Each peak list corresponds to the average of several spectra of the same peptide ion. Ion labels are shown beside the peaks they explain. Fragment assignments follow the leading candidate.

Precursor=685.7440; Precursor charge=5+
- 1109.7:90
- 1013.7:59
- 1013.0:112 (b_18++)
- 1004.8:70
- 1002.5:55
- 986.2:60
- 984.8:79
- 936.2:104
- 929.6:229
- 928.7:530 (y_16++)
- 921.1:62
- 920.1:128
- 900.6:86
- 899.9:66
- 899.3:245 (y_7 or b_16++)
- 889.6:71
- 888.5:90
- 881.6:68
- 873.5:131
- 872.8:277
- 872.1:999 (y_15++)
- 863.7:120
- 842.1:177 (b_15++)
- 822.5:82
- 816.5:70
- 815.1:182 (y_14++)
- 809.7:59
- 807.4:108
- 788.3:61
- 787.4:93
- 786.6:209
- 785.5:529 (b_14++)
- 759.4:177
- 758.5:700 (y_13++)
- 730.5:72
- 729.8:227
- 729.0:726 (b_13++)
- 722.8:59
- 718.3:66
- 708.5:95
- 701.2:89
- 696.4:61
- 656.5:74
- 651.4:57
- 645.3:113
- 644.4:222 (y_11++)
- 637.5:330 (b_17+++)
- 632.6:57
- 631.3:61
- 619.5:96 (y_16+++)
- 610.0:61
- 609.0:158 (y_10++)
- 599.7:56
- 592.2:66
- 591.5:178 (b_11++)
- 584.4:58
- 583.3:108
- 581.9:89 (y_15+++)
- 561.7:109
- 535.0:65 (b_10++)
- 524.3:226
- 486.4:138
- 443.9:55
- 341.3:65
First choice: KSLIAGHMTEIM(ox)QLLNLDLADDSLM(ox)ETPHR
Confidence in the match: 80%
Close rivals: KSLIAGHM(ox)TEIMQLLNLDLADDSLM(ox)ETPHR (confidence 15%)
Same sequence; the site is what is uncertain.
Protein match: GTP cyclohydrolase 1 (folE, P0A6T5); Residues: 37-66; Taxon: Escherichia coli

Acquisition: This sample is of Escherichia coli origin. The spectra were recorded with CID fragmentation. Expect fragment mass errors of up to 0.5 m/z.